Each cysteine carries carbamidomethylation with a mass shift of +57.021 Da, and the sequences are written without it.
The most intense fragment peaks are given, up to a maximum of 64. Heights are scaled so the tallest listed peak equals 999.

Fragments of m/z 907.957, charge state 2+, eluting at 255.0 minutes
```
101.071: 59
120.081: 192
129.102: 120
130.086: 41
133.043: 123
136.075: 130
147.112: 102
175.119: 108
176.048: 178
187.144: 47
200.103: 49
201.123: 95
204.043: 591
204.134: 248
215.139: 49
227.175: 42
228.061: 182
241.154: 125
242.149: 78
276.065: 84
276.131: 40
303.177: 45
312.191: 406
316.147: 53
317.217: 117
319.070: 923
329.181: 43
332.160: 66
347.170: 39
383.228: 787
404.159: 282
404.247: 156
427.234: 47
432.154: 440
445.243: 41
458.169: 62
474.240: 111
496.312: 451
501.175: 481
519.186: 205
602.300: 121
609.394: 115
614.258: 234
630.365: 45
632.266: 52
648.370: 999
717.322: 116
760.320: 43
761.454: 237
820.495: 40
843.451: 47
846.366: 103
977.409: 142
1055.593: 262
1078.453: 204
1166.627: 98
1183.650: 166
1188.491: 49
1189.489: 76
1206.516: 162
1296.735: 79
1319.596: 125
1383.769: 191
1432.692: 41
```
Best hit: [+43.0058]-CDISLQFFLPFSLGK - near certain
Formula: C85H127N19O23S | Calculated mass: 1813.9073 Da | Backbone bonds with an ion: 12 of 14 | Source protein: X-ray repair cross-complementing protein 5 (XRCC5, P13010) | Protein positions: 157-171 | Order not fixed by the main ion series: P10-F11
Peak labels: {"101.071": "immonium Q", "120.081": "immonium F", "129.102": "y1-H2O", "130.086": "y1-NH3", "133.043": "immonium C(cam)", "147.112": "y1", "176.048": "a1", "201.123": "int. IS", "204.043": "b1", "204.134": "y2", "242.149": "int. LQ", "276.131": "int. QF", "316.147": "int. DIS", "317.217": "y3", "319.070": "b2", "329.181": "int. SLQ", "332.160": "int. PFS", "404.159": "a3", "404.247": "y4", "432.154": "b3", "445.243": "int. LPFS", "501.175": "b4-H2O", "519.186": "b4", "614.258": "b5-H2O", "630.365": "y6-H2O", "632.266": "b5", "648.370": "y6", "760.320": "b6", "761.454": "y7", "1055.593": "y9", "1166.627": "y10-NH3", "1183.650": "y10", "1296.735": "y11", "1383.769": "y12"}

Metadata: Taxon: Homo sapiens. The sample: material: cell line; strain: 59M. Proteolysis was carried out with trypsin. Fragmentation was done with HCD.